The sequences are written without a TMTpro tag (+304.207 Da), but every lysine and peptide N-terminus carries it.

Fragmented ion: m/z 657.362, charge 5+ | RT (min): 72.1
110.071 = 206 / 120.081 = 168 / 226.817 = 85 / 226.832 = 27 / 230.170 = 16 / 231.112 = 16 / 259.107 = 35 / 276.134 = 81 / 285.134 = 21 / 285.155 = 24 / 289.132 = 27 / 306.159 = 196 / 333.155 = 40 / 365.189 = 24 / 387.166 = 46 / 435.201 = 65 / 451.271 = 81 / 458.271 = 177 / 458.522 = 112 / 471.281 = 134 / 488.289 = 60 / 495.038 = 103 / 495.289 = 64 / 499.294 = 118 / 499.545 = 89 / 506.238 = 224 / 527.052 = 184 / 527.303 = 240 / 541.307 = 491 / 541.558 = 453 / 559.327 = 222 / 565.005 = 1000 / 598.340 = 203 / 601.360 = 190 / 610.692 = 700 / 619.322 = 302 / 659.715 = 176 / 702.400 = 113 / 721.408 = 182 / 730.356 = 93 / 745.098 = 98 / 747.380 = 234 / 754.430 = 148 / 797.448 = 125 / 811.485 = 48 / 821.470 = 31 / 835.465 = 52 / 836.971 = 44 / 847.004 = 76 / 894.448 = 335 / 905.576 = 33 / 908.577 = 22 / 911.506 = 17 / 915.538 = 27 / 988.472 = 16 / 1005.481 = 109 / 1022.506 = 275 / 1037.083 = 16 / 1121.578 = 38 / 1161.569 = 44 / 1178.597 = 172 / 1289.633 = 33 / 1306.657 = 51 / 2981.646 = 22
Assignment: GREQFGKPIAHFQGVQFQLAEMR
Estimated confidence: 0.99
Modified residues: only the fixed ones | Formula: C136[13C]14H234N38[15N]4O38S | Calculated mass: 3281.7741 Da | Backbone bonds with an ion: 14 of 22 | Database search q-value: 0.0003 | Protein match: Short/branched chain specific acyl-CoA dehydrogenase, mitochondrial (Bd1973, Q6MLN4) | Residues: 275-297 | Protein's organism: Bdellovibrio bacteriovorus | Observed mass: 3281.774 Da
Ions assigned:
- Imm-H, 110.071
- Imm-F, 120.081
- internal QF, 276.134
- internal HF, 285.134
- internal QGV, 285.155
- y2-NH3, 289.132
- y2, 306.159
- internal QFG, 333.155
- y6-H2O++, 365.189
- y3, 435.201
- b7+++, 471.281
- y4, 506.238
- b10+++, 565.005
- b11+++, 610.692
- y5, 619.322
- b12+++, 659.715
- b13+++, 702.400
- b14+++, 721.408
- y6-NH3, 730.356
- y6, 747.380
- b15+++, 754.430
- b9++, 811.485
- b10++, 847.004
- y7, 894.448
- b11++, 915.538
- y8-NH3, 1005.481
- y8, 1022.506
- y9, 1121.578
- y10-NH3, 1161.569
- y10, 1178.597
- y11-NH3, 1289.633
- y11, 1306.657

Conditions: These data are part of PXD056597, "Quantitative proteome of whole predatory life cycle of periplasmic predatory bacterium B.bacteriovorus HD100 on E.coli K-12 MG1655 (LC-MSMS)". The sample comes from Bdellovibrio bacteriovorus HD100. The protease here was trypsin. Acquisition was done on Orbitrap Fusion Lumos.